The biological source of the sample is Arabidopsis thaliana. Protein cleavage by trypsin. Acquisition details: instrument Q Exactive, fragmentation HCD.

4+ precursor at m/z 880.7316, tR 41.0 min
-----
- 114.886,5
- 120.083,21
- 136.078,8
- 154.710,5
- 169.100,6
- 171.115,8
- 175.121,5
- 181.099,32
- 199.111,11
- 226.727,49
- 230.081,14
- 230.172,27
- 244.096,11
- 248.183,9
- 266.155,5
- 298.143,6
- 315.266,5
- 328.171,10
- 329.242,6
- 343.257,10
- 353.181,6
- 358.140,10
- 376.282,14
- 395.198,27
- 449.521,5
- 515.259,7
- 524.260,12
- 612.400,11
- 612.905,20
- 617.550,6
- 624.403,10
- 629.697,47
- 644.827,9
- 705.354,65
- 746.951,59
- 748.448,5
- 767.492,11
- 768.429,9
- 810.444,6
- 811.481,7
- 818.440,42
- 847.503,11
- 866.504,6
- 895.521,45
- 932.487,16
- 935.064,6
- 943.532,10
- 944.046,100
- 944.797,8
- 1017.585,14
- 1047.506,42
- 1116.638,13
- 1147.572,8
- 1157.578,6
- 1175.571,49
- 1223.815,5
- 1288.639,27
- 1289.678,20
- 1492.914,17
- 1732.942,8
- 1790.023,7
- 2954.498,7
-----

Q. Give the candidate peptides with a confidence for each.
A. (+229.16)-LC(+57.02)SDINDQLPTFPPAEPGDK(+229.16)EITFK(+229.16)
Confidence: 0.99

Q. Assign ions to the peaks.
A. 120.08: imm. F; 169.10: int PA; 171.12: int PT-CO; 181.10: int PT-H2O; 199.11: int PT; 230.08: int ND; 230.17: cleaved tag; 244.10: int DQ; 266.16: int PPA; 298.14: int PAE; 315.27: a1; 343.26: b1; 358.14: int NDQ; 376.28: y1; 395.20: int PPAE; 612.40: y6(2+); 624.40: y3; 629.70: y13(3+); 705.35: b4; 746.95: y9(2+); 811.48: y10(2+); 818.44: b5; 895.52: y12(2+); 932.49: b6; 935.06: y13-H2O(2+); 944.05: y13(2+); 1017.59: y14(2+); 1047.51: b7; 1116.64: y16(2+); 1147.57: a8; 1157.58: b8-H2O; 1175.57: b8; 1223.82: y6; 1288.64: b9; 1492.91: y9; 1790.02: y12

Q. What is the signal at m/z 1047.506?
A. m/z 1047.506 corresponds to b7, i.e. the first 7 residues (LCSDIND), charge 1+.

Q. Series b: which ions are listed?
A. b1, b4, b5, b6, b7, b8 and b9.

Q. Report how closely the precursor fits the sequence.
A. Calculated m/z: 880.7217; error: +11.3 ppm.

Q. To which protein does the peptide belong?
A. Eukaryotic translation initiation factor isoform 4G-1 (EIF(ISO)4G1, Q93ZT6), residues 273 to 297 (other genes whose proteins hold it: 1).